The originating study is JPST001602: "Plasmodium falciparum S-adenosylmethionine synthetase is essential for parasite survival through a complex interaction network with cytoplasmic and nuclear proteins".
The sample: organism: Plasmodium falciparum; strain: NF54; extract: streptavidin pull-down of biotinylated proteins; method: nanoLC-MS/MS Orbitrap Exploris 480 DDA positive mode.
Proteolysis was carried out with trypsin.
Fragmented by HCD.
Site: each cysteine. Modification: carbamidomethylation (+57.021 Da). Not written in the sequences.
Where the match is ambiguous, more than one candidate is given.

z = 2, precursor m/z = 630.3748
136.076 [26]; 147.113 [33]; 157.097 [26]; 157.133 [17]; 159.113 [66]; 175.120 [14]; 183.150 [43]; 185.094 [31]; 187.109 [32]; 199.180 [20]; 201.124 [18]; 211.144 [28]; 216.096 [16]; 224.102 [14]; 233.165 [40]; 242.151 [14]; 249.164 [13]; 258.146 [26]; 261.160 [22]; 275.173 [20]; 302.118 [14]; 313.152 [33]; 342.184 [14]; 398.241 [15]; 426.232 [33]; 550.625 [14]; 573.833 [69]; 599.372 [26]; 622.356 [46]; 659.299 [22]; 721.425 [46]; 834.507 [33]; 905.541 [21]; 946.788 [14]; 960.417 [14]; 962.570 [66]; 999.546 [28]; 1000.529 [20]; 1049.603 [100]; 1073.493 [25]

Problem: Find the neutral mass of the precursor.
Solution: In daltons, 1258.735, from (m/z − 1.00728) × 2.

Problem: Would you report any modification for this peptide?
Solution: No, nothing to report.

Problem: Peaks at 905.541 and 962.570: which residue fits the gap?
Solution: It works out to 57.029, which fits glycine (G) (residue mass 57.021).

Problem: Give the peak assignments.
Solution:
ion	m/z
y10+	1049.603
y11++	573.833
internal-VS-CO	159.113
y9+	962.570
y6+	721.425
y5+	622.356
a2+	183.150
internal-FL-CO	233.165
internal-PSGA	313.152
y1+	147.113
b5+	426.232
y7+	834.507
internal-VS	187.109
internal-PS	185.094
b2+	211.144
internal-PS-CO	157.097
y2-NH3+	258.146
internal-FL	261.160
y8+	905.541
y2+	275.173
internal-SGA	216.096
a5+	398.241
internal-LQ	242.151

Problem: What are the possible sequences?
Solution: LPSGALVSFLQK [0.99]

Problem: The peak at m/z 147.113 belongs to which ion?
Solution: The ion y1+ accounts for m/z 147.113: the last residue (K), charge 1+.

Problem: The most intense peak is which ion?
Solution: m/z: 1049.603 | Ion: y10+ | Description: the last 10 residues (SGALVSFLQK), charge 1+